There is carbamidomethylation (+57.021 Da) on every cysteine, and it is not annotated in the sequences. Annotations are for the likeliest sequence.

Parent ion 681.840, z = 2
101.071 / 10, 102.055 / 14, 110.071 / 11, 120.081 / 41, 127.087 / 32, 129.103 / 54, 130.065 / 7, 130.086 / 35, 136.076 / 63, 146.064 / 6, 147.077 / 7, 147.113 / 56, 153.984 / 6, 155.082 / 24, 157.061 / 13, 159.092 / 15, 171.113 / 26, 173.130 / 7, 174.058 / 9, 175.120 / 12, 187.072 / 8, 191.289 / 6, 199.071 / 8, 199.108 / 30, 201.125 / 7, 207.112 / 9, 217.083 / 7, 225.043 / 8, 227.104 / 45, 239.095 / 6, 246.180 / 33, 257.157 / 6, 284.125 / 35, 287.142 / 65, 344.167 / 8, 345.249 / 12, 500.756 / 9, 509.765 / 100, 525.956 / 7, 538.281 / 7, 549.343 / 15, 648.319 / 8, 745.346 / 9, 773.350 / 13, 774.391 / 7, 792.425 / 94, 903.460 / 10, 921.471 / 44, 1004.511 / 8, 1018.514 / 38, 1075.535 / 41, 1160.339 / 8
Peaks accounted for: 147.113: y1 +K; 246.180: y2 +V; 345.249: y3 +V; 549.343: y5 +GF; 792.425: y8 +GGE; 921.471: y9 +E; 1018.514: y10 +P; 509.765: y10^2+; 1075.535: y11 +G; 538.281: y11^2+; 129.103: y1-H2O; 130.086: y1-NH3; 903.460: y9-H2O; 500.756: y10-H2O^2+; 127.087: int(GP-CO); 155.082: int(GP); 171.113: int(LG); 187.072: int(EG); 199.108: int(PE-CO); 227.104: int(PE); 284.125: int(GPE); 102.055: imm. E; 120.081: imm. F
Match: [Carbamyl]-MLGPEGGEGFVVK
How sure: very strong
Alternatives: -
Modified residues: carbamylation on the N-terminus | Formula: C60H95N15O19S | Theoretical neutral mass: 1361.6649 Da | Matched intensity: 69% | Backbone bonds with an ion: 8 of 12 | Taxon: Homo sapiens | Observed mass: 1361.665 Da

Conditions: Sample organism: Homo sapiens. Sample conditions: material: peripheral blood mononuclear cells; treatment: inflammatory stimulation plus dexamethasone; extract: nuclear proteins; method: Q Exactive LC-MS/MS. The proteins underwent trypsin digestion. The experiment used HCD for fragmentation.